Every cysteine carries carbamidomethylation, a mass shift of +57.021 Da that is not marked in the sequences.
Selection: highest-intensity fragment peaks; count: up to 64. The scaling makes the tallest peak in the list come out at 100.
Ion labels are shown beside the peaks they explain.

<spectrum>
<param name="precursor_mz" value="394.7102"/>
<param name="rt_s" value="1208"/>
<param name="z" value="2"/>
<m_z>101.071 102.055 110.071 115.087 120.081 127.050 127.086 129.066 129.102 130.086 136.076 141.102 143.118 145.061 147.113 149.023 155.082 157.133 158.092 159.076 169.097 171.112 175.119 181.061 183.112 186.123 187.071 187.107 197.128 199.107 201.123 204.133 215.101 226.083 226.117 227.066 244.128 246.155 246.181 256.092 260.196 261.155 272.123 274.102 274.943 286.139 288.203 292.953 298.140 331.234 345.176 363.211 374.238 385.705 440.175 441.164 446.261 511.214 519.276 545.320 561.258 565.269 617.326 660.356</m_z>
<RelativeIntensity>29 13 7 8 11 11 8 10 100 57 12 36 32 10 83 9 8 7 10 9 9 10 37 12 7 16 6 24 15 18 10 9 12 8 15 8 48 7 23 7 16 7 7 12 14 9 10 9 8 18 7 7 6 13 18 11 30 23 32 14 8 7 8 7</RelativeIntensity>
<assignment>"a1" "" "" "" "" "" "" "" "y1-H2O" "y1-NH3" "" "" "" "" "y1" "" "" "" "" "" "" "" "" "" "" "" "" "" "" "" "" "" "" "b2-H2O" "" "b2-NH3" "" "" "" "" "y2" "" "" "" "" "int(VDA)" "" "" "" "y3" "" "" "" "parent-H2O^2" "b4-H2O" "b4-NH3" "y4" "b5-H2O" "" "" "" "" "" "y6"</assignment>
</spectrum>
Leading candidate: QDVDAIK, confident, 99%
Mods: none; Molecular formula: C33H57N9O13; Calculated monoisotopic mass: 787.4076 Da; Precursor mass error: -2.2 ppm; Share of listed intensity explained: 40%; Bond coverage: 5 of 6; Protein: Arf-GAP domain-containing protein (D9Q98_001433, A0A9D4U1V5); Protein positions: 438-444; Measured neutral mass: 787.406 Da; Residues whose order the peaks leave open: D2-V3

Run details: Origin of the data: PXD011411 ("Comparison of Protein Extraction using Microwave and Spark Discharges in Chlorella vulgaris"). The sample is from Chlorella vulgaris. The study compares protein extraction from the green alga Chlorella vulgaris by classical microwave treatment and by a self-developed spark discharge (plasma), and looks at protein modifications to judge which method is gentler. Proteins were recovered from the supernatant and the pellet, processed either directly after treatment or after 2 h incubation on ice. Recorded for this sample: material: whole cells; treatment: spark discharge; extract: pellet; time: directly processed. Enzyme: trypsin. The instrument was Q Exactive, and the fragmentation method was HCD.